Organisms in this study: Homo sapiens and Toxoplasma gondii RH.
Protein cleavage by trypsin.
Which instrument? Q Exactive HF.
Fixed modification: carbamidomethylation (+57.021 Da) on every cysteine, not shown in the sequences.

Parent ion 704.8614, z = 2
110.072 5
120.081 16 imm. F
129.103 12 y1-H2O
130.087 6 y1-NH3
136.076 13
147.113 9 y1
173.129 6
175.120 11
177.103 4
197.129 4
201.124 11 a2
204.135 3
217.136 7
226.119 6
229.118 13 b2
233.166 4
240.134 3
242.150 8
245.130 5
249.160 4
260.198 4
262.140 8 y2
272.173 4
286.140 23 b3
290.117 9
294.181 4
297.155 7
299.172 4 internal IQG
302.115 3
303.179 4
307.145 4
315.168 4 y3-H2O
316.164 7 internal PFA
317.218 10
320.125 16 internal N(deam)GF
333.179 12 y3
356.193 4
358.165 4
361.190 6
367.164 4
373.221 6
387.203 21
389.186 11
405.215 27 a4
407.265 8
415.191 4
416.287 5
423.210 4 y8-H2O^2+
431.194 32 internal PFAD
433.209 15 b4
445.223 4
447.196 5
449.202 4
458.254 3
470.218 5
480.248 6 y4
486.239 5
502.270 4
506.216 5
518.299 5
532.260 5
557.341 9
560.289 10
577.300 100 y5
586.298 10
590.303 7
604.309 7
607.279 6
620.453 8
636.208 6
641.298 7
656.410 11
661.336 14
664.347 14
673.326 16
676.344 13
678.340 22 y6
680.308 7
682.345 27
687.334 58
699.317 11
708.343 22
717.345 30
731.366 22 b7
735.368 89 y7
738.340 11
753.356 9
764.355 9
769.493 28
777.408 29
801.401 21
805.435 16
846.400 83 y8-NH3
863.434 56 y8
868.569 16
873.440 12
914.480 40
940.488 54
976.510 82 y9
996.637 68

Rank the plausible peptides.
LN(deam)GFIQGTPFADK
Confidence: confident, 99%